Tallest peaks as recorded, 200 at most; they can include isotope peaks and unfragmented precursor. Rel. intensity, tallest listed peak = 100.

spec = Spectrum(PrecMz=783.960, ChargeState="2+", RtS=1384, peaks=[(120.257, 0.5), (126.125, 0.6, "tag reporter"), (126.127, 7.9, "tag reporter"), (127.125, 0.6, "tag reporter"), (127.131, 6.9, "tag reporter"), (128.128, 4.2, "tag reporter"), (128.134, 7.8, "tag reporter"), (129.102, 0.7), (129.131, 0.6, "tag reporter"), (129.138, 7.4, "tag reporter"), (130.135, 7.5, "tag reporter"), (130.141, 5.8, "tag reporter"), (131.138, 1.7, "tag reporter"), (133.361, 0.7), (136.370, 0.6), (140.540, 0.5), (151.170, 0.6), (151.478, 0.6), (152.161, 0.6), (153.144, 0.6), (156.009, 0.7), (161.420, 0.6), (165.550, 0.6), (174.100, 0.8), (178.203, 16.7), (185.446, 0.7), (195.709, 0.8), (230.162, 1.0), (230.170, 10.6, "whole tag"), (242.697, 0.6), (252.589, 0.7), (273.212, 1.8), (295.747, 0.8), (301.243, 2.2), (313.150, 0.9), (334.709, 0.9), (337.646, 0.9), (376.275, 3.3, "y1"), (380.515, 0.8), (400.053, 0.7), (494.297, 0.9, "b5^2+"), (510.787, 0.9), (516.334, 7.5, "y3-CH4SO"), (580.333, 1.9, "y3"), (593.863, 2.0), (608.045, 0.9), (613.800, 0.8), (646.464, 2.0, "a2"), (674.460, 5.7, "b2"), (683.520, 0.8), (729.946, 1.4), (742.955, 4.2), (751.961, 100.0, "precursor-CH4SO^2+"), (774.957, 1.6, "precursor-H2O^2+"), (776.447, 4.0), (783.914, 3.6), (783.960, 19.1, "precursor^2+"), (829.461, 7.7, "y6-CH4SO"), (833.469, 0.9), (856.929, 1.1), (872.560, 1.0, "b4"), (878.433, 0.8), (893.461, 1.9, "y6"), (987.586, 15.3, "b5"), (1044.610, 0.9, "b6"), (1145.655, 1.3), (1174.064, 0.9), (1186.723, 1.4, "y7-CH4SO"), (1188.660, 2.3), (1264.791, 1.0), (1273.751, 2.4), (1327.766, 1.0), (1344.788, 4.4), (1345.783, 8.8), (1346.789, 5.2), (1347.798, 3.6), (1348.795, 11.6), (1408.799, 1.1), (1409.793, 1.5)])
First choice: (tmt)-SK(tmt)PTDGM(ox)K(tmt)
Probability correct: 0.90
PTMs: a TMT 6/10/11-plex tag on the N-terminus, a TMT 6/10/11-plex tag on K2, oxidation on M7 and a TMT 6/10/11-plex tag on K8 | Chemical formula: C59[13C]12H122N13[15N]3O20S | Monoisotopic mass: 1565.9056 Da | Intensity explained: 69% | Bond coverage: 5 of 7 | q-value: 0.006 | From protein: Kynurenine--oxoglutarate transaminase 3 (Kyat3, Q71RI9) | Protein positions: 181-188 | Observed mass: 1565.905 Da | Order taken from the database: S1-K2, P3-T4

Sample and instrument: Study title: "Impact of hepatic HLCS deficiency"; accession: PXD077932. Organism: Mus musculus. Conditions of this sample: run type: fraction series; material: liver; genotype: Hlcs floxed; time: 24 h fasted; tmt mix: eGFP-injected control and iCre-injected Hlcs liver knockout; fraction: 7. The enzyme used for digestion was trypsin. The instrument in this experiment was Orbitrap Fusion Lumos; ions were fragmented by HCD.